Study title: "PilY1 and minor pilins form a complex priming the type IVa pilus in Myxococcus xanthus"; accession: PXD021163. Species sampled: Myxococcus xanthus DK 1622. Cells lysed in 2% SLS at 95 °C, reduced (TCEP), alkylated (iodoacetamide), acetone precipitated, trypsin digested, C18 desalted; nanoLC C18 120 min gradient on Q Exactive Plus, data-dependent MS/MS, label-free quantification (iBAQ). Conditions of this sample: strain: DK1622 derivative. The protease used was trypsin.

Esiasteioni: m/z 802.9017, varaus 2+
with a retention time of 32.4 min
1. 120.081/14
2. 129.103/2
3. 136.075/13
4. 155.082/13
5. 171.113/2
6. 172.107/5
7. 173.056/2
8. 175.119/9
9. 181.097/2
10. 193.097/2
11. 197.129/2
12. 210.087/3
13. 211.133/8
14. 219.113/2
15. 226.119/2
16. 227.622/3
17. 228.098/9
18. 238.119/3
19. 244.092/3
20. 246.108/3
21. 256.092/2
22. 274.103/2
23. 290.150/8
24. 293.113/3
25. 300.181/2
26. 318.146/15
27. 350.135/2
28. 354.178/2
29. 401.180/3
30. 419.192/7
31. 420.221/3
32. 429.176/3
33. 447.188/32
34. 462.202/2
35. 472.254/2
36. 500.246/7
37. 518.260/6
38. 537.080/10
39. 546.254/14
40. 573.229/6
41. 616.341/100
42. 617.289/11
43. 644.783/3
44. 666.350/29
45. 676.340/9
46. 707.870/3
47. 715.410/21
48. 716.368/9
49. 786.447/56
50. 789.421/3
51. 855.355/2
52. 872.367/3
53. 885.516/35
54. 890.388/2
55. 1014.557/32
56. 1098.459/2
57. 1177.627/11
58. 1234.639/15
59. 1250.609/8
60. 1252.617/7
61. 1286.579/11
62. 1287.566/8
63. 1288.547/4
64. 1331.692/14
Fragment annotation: y1 (175.119) | y4 (420.221) | y6 (616.341) | y7 (715.410) | y8 (786.447) | y9 (885.516) | y10 (1014.557) | y11 (1177.627) | y12 (1234.639) | y13 (1331.692) | y13^2 (666.350) | b2 (173.056) | b3 (274.103) | b9 (890.388) | y14-H2O^2 (707.870) | b3-H2O (256.092) | b6-H2O (573.229) | a3 (246.108) | internal PG (155.082) | internal VA (171.113) | internal VP (197.129) | internal YE (293.113) | internal PGY (318.146) | internal GYE (350.135) | internal TPGY (419.192) | internal PGYE (447.188) | internal PGYEV (546.254) | internal PGYEVA (617.289) | Y immonium (136.075)
Hits: {"DGTPGYEVAVPVTSGR": "99%"}
Elemental formula: C69H109N19O25; Theoretical neutral mass: 1603.7842 Da; Explained intensity: 73%; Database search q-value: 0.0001; Organism: Myxococcus xanthus; Precursor neutral mass: 1603.789 Da; Stretches of unproven order: D1-G2, P11-V12, T13-G15